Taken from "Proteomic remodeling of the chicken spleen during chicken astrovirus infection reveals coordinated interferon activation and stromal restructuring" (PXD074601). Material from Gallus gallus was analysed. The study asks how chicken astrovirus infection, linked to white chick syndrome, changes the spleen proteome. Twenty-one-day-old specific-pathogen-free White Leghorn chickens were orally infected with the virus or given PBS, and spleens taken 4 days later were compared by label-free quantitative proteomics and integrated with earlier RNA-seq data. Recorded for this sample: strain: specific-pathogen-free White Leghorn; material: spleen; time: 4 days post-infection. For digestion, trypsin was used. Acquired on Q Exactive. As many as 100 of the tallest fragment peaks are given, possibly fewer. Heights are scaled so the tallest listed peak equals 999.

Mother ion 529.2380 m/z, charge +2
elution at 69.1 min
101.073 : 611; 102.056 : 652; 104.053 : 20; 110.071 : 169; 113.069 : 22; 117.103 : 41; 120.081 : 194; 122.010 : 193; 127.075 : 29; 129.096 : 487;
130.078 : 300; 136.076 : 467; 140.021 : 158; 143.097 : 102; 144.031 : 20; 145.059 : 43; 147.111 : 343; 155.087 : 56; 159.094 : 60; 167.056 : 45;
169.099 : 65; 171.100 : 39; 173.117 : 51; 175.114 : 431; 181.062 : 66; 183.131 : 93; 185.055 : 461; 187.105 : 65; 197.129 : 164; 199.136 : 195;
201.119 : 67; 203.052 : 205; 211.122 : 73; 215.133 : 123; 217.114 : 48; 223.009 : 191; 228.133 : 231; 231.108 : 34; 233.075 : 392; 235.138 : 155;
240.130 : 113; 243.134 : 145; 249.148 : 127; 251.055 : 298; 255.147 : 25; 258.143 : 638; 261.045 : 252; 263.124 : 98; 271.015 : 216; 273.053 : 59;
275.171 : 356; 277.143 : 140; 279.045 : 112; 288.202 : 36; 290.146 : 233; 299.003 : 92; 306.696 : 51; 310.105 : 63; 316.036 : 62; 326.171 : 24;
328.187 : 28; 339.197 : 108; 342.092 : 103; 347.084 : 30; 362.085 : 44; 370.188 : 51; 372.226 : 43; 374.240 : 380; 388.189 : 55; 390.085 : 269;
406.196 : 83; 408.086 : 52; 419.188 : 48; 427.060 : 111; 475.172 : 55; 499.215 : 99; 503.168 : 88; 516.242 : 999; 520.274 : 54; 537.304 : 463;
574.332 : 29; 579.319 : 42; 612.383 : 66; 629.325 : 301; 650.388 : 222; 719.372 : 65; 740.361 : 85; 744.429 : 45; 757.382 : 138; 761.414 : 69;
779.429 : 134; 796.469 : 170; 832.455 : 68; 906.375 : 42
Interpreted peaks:
ion	m/z
y1+ +K	147.111
y2+ +Q	275.171
y3+ +V	374.240
y4+ +Y	537.304
y5+ +L	650.388
y6+ +E	779.429
b2+ +EC[Methylthio]	279.045
b3+ +E	408.086
y2-NH3+	258.143
y4-NH3+	520.274
y6-H2O+	761.414
b4-H2O+	503.168
a1+	102.056
a2+	251.055
int(ELY-H2O)	388.189
int(ELY)	406.196
Y immonium	136.076
Peptide: EC[Methylthio]ELYVQK
Certainty: firm, 99%
Modifications: methylthio (MMTS) blocking on C2 | Cleavages seen: 6 of 7 | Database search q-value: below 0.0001 | Source protein: cAMP-dependent protein kinase type I-alpha regulatory subunit (PRKAR1A, Q5ZM91) | Protein positions: 17-24 | Protein's organism: Gallus gallus
Apparently also in the isolation window: C[Methylthio]C[Methylthio]QLPEDR, charge 2, m/z 528.19; its peaks: y2+ 290.146, b2+ 299.003, y3+ 419.188, b3+ 427.060, y4+ 516.242, y5+ 629.325, y6+ 757.382, y7+ 906.375